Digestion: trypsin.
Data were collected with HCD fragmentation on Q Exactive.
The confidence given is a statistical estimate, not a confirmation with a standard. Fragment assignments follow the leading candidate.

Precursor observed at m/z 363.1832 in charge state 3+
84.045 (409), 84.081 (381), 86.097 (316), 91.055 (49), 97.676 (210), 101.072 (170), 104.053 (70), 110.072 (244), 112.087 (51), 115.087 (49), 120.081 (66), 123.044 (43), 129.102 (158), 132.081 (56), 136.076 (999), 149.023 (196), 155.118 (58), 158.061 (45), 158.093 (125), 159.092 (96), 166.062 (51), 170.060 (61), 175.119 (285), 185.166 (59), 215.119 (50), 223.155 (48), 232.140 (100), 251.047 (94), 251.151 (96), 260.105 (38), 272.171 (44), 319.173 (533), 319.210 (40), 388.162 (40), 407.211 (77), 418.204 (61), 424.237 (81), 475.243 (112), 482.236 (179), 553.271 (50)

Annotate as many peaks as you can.
| m/z | ion |
|---|---|
| 84.045 | Imm-Q-17 |
| 84.081 | Imm-K-17 |
| 101.072 | Imm-Q |
| 104.053 | Imm-M |
| 112.087 | Imm-R-17 |
| 120.081 | Imm-F |
| 136.076 | Imm-Y |
| 158.093 | y1-17 |
| 175.119 | y1 |
| 232.140 | y2 |
| 260.105 | int. MQ |
| 319.173 | y3 |
| 407.211 | b3 |
| 482.236 | y4 |
| 553.271 | y5 |

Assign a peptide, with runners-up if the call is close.
KFMQAYSGR - secure, 99%